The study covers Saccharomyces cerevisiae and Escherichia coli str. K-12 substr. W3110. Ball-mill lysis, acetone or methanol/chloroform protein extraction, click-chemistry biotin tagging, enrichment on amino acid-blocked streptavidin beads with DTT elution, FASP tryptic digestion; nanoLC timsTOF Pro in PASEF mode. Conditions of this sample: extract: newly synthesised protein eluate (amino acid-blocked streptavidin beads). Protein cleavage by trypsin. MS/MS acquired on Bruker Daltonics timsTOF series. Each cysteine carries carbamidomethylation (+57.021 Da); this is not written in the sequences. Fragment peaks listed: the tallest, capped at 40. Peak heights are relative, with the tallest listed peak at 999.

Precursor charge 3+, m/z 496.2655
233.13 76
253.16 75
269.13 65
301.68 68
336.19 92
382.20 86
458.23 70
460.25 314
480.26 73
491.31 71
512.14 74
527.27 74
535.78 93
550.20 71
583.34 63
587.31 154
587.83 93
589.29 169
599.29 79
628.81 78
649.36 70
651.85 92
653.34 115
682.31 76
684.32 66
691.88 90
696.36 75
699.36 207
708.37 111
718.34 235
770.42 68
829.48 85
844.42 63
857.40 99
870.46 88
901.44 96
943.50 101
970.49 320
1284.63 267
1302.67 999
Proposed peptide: AIESVIREEGVER - very strong
Mods: none
Elemental formula: C62H107N19O23
Theoretical neutral mass: 1485.7787 Da
Share of listed intensity explained: 51%
Bonds covered: 6 of 12
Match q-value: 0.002
Organism: Escherichia coli
Cleavage: one end was not made by the enzyme
Order not fixed by the main ion series: S4-R7, G10-R13
Assigned peaks:
| m/z | ion |
|---|---|
| 460.25 | y4 |
| 589.29 | y5 |
| 718.34 | y6 |
| 587.31 | y10++ |
| 1302.67 | y11 |
| 708.37 | y12++ |
| 857.40 | y7-NH3 |
| 970.49 | y8-NH3 |
| 1284.63 | y11-H2O |